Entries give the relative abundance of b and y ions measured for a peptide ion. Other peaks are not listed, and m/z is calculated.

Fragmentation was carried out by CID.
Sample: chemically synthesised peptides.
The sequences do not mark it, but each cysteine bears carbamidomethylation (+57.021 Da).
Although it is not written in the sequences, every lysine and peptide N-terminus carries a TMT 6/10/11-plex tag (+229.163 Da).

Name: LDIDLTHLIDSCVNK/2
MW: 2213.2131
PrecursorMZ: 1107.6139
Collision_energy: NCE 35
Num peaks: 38
343.254 2 b1
376.276 8 y1
458.281 32 b2
490.319 10 y2
519.295 1 b7^2
571.365 7 b3
575.837 1 b8^2
589.387 6 y3
657.856 3 y9^2
686.392 75 b4
689.893 2 b10^2
733.409 6 b11^2
749.418 8 y4
799.476 22 b5
813.424 2 b12^2
822.435 2 y12^2
836.450 100 y5
878.977 4 y13^2
900.524 27 b6
919.980 2 b14^2
936.490 5 y14^2
951.477 40 y6
1037.583 26 b7
1064.561 38 y7
1150.667 27 b8
1177.645 28 y8
1263.751 21 b9
1314.704 32 y9
1378.778 61 b10
1415.751 18 y10
1465.810 3 b11
1528.835 37 y11
1625.841 2 b12
1643.862 9 y12
1724.909 3 b13
1756.947 14 y13
1838.952 4 b14
1871.973 5 y14

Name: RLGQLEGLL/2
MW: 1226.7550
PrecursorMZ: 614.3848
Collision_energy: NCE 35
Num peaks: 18
245.186 3 y2
302.207 2 y3
342.721 8 b4^2
386.271 7 b1
399.263 13 b5^2
431.250 2 y4
463.785 91 b6^2
492.295 100 b7^2
499.355 9 b2
544.334 2 y5
548.837 83 b8^2
556.377 5 b3
684.435 8 b4
797.519 8 b5
842.498 2 y8
926.562 13 b6
983.584 19 b7
1096.668 5 b8

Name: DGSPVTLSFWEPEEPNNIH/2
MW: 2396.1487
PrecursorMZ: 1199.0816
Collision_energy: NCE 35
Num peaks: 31
345.197 2 b1
489.251 12 b3
497.247 2 y4
586.303 2 b4
594.299 21 y5
685.372 11 b5
706.318 2 y11^2
723.342 5 y6
749.833 2 y12^2
786.419 13 b6
806.376 1 y13^2
852.385 3 y7
856.899 6 y14^2
899.504 23 b7
906.434 2 y15^2
949.437 64 y8
986.536 20 b8
998.476 3 y17^2
1026.987 6 y18^2
1078.480 12 y9
1133.604 15 b9
1264.559 11 y10
1319.683 30 b10
1411.628 7 y11
1448.726 100 b11
1498.660 12 y12
1611.744 6 y13
1674.821 8 b13
1712.792 10 y14
1803.864 33 b14
1908.913 4 y16

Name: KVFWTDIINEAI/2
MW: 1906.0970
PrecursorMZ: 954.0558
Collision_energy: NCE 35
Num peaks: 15
587.428 4 b1
618.363 59 b6^2
674.905 39 b7^2
686.497 4 b2
731.447 37 b8^2
787.420 1 y7
788.469 22 b9^2
833.565 5 b3
852.990 100 b10^2
888.467 83 y8
1019.644 4 b4
1120.692 2 b5
1235.719 8 b6
1348.803 8 b7
1461.887 10 b8

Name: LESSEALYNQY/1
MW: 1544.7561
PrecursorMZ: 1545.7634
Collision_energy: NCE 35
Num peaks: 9
472.297 10 b2
559.329 10 b3
646.361 13 b4
775.404 55 b5
846.441 78 b6
959.525 100 b7
1122.588 58 b8
1236.631 28 b9
1364.690 25 b10

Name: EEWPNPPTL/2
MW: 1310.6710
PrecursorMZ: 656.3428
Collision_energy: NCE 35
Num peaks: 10
330.202 5 y3
427.255 84 y4
488.255 1 b2
541.298 3 y5
638.351 55 y6
674.335 24 b3
771.387 2 b4
824.430 1 y7
885.430 100 b5
982.483 3 b6

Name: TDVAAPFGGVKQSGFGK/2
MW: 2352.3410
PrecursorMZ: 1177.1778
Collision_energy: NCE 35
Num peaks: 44
376.276 1 y1
433.297 5 y2
446.245 48 b2
545.313 23 b3
580.366 3 y3
616.350 41 b4
637.387 7 y4
683.416 2 y9^2
687.387 58 b5
711.927 7 y10^2
724.419 12 y5
751.443 1 b11^2
784.440 2 b6
785.461 2 y11^2
815.472 5 b12^2
833.988 55 y12^2
852.478 8 y6
858.988 2 b13^2
869.506 25 y13^2
887.499 3 b14^2
905.025 15 y14^2
931.509 10 b7
954.559 51 y15^2
961.033 5 b15^2
988.530 6 b8
989.544 7 b16^2
1012.073 14 y16^2
1045.552 6 b9
1144.620 15 b10
1209.736 19 y7
1308.804 4 y8
1365.825 9 y9
1422.847 21 y10
1501.878 10 b11
1569.915 7 y11
1629.937 9 b12
1666.968 100 y12
1716.969 3 b13
1738.005 21 y13
1773.990 2 b14
1809.042 17 y14
1908.111 13 y15
1921.058 2 b15
1978.080 2 b16